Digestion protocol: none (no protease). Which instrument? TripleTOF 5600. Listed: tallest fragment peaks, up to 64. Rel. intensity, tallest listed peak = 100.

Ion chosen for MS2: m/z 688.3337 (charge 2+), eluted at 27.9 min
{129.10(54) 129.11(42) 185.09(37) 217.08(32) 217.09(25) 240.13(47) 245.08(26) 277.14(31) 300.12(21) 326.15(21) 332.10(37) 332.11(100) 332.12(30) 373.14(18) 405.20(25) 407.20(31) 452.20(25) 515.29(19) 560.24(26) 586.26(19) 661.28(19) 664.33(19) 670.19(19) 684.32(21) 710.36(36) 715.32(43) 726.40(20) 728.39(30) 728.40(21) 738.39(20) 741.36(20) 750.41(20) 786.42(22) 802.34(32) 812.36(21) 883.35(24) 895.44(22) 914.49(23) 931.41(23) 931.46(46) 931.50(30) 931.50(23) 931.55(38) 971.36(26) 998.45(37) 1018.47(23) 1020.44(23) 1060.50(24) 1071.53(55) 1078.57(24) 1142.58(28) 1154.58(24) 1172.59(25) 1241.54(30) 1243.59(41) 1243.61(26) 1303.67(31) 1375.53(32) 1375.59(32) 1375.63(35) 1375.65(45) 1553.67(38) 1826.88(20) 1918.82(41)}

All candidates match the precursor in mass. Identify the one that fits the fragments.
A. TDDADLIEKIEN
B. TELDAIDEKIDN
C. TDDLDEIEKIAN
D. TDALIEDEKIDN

Answer: C

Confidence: 99%
What each peak is: 217.08 (b2); 332.11 (b3); 560.24 (b5); 802.34 (b7); 931.41 (b8); 931.46 (y8); 1142.58 (y10-NH3); 1154.58 (b10-H2O); 1172.59 (b10); 1243.61 (b11); 1375.65 (parent)